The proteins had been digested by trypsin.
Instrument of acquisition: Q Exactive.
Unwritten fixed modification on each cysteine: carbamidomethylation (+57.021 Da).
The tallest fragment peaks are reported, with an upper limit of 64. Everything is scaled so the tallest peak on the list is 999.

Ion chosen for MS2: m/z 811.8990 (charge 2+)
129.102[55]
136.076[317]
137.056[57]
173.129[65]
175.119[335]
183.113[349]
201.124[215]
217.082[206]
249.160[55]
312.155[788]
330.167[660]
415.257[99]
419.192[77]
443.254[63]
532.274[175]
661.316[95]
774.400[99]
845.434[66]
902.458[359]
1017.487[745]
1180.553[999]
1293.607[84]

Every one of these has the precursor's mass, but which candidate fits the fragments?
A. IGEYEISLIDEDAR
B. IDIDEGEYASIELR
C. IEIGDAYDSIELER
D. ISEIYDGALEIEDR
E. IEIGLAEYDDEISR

D fits best. A count of matched b and y ions gives 1 for A, 1 for B, 1 for C, 12 for D and 1 for E.

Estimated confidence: 99%
Ion assignments: 175.119 (y_1) | 419.192 (y_3) | 532.274 (y_4) | 661.316 (y_5) | 774.400 (y_6) | 845.434 (y_7) | 902.458 (y_8) | 1017.487 (y_9) | 1180.553 (y_10) | 201.124 (b_2) | 330.167 (b_3) | 443.254 (b_4) | 183.113 (b_2-H2O) | 312.155 (b_3-H2O) | 173.129 (a_2) | 415.257 (a_4) | 217.082 (int(SE)) | 136.076 (Y immonium)